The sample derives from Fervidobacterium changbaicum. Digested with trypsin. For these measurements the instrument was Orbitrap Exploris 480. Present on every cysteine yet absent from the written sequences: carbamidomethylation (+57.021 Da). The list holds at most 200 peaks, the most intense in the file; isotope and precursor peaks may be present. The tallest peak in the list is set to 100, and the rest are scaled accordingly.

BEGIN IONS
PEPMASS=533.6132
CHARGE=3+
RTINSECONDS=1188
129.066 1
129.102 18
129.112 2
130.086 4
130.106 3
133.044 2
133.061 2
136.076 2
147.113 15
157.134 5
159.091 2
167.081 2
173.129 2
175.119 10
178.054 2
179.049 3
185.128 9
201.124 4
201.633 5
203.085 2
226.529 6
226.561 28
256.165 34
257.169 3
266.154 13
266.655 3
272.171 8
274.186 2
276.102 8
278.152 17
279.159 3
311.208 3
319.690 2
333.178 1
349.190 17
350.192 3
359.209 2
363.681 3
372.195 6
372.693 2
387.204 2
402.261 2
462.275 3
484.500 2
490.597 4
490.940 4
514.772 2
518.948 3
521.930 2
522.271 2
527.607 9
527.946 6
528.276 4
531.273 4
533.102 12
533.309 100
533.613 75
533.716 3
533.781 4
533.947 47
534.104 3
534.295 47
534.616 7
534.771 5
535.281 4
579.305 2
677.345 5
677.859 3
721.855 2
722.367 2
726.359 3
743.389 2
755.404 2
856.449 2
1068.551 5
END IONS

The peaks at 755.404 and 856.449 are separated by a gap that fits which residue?
The observed gap, 101.045, agrees with the residue mass of threonine (T), 101.048.

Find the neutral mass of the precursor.
Computed: 1597.818 Da. Method: (m/z − 1.00728) × 3.

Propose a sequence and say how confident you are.
EVGREIATPDEARR
Match confidence: secure, 99%

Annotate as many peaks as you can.
129.112 = Imm-R, 175.119 = y1, 201.124 = a2, 201.633 = y3²⁺, 266.154 = y4²⁺, 266.655 = y4²⁺ M+1, 363.681 = y6-NH3²⁺, 372.195 = y6²⁺, 402.261 = y3, 490.597 = y13³⁺, 514.772 = y9²⁺, 527.607 = p-H2O³⁺, 527.946 = p-H2O³⁺ M+1, 528.276 = p-H2O³⁺ M+2, 533.613 = p³⁺, 533.947 = p³⁺ M+1, 579.305 = y10²⁺, 677.345 = y12-NH3²⁺, 726.359 = y6-NH3, 743.389 = y6, 755.404 = b7, 856.449 = b8, 1068.551 = b10